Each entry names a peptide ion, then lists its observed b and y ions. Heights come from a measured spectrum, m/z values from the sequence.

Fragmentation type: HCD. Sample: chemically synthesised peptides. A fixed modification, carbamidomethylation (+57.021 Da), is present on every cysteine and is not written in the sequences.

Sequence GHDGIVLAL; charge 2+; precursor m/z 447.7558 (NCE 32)
(132.102 66) [y1]
(195.088 17) [b2]
(203.139 51) [y2]
(290.148 2) [b6²⁺]
(310.115 6) [b3]
(316.223 2) [y3]
(346.690 2) [b7²⁺]
(367.136 6) [b4]
(480.220 35) [b5]
(579.289 100) [b6]
(692.373 55) [b7]
(763.410 18) [b8]

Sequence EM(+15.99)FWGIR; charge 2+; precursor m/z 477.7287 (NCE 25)
(175.119 17) [y1]
(266.156 1) [y4²⁺]
(277.085 13) [b2]
(288.203 6) [y2]
(339.690 10) [y5²⁺]
(345.224 100) [y3]
(413.207 6) [y6²⁺]
(424.154 3) [b3]
(531.304 63) [y4]
(678.372 88) [y5]
(825.408 2) [y6]

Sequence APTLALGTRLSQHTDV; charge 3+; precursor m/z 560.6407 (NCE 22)
(118.086 1) [y1]
(169.097 23) [b2]
(233.113 2) [y2]
(236.114 1) [y4²⁺]
(270.145 12) [b3]
(334.161 3) [y3]
(383.229 8) [b4]
(441.264 1) [b9²⁺]
(454.266 5) [b5]
(471.220 4) [y4]
(528.775 2) [y9²⁺]
(557.286 27) [y10²⁺]
(567.350 3) [b6]
(613.828 32) [y11²⁺]
(649.347 84) [y12²⁺]
(673.881 2) [b13²⁺]
(705.889 51) [y13²⁺]
(724.404 2) [b14²⁺]
(756.412 100) [y14²⁺]
(781.918 2) [b15²⁺]
(799.394 1) [y7]
(804.939 15) [y15²⁺]
(1113.565 1) [y10]

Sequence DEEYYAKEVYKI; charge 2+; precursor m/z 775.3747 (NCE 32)
(132.102 3) [y1]
(245.077 99) [b2]
(260.197 50) [y2]
(374.119 100) [b3]
(423.260 16) [y3]
(507.287 3) [y8²⁺]
(514.714 1) [b8²⁺]
(522.329 7) [y4]
(537.183 26) [b4]
(588.819 8) [y9²⁺]
(651.371 9) [y5]
(653.340 9) [y10²⁺]
(700.246 12) [b5]
(709.827 2) [b11²⁺]
(717.861 4) [y11²⁺]
(771.283 10) [b6]
(779.466 12) [y6]
(850.503 25) [y7]
(899.378 2) [b7]
(1013.567 29) [y8]
(1028.421 21) [b8]
(1127.489 21) [b9]
(1176.630 13) [y9]
(1290.552 9) [b10]
(1305.672 5) [y10]